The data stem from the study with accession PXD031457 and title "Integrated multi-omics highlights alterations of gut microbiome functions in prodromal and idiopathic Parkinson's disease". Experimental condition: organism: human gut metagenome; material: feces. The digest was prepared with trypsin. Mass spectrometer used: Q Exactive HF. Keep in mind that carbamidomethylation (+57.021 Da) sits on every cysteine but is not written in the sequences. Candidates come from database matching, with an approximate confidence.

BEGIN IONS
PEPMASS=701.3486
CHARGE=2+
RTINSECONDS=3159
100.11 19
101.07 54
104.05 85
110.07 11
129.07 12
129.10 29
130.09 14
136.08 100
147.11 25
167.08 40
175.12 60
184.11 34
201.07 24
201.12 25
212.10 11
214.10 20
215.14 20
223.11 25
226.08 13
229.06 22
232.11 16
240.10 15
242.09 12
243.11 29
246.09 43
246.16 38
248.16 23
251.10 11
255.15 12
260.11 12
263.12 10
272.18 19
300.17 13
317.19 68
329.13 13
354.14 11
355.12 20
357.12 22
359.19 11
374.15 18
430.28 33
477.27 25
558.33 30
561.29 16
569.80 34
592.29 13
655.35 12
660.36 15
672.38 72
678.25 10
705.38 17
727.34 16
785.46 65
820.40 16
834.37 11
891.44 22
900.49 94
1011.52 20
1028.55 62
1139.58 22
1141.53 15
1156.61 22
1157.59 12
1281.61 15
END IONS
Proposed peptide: MNQQDLNQIAAR (firm, 99%)
Mods: none; Molecular formula: C56H96N20O20S; Calculated monoisotopic mass: 1400.6830 Da; Matched intensity: 53%; Bond coverage: 10 of 11; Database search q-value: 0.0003; Observed mass: 1400.683 Da; Residues the ladder does not order: M1-N2
Peaks accounted for: immonium Q 101.07, immonium M 104.05, y(1) 175.12, b(2)-NH3 229.06, internal-NQ 243.11, b(2) 246.09, y(2) 246.16, y(3)-NH3 300.17, y(3) 317.19, b(3)-NH3 357.12, b(3) 374.15, y(4) 430.28, y(5) 558.33, y(10)-H2O²⁺ 569.80, y(6)-NH3 655.35, y(6) 672.38, y(7) 785.46, y(8) 900.49, y(9)-NH3 1011.52, y(9) 1028.55, y(10)-NH3 1139.58, y(10) 1156.61